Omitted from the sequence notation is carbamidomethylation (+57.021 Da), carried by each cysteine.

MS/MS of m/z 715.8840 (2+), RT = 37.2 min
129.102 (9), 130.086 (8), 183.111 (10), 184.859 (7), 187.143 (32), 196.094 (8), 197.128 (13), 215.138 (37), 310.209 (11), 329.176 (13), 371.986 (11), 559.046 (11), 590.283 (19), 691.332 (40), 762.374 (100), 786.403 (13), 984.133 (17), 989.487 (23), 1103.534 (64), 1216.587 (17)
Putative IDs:
1. LTLNNLATNQNSK	confident, 99%
Modifications: none; Theoretical neutral mass: 1429.7525 Da; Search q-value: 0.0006; Precursor neutral mass: 1429.753 Da; Order taken from the database: L1-T2, N5-L6, N9-K13
What each peak is:
y1-H2O 129.102
y1-NH3 130.086
a2 187.143
b2-H2O 197.128
b2 215.138
b3-H2O 310.209
y5 590.283
y6 691.332
y7 762.374
y9 989.487
y10 1103.534

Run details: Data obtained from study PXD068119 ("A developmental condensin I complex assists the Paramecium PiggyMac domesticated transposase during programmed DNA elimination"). The sample was obtained from Paramecium tetraurelia. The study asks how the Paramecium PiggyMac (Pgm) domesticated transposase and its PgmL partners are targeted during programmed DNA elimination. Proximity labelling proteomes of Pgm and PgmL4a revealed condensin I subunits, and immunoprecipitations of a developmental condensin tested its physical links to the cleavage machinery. enzyme=trypsin. MS instrument: timsTOF Pro 2.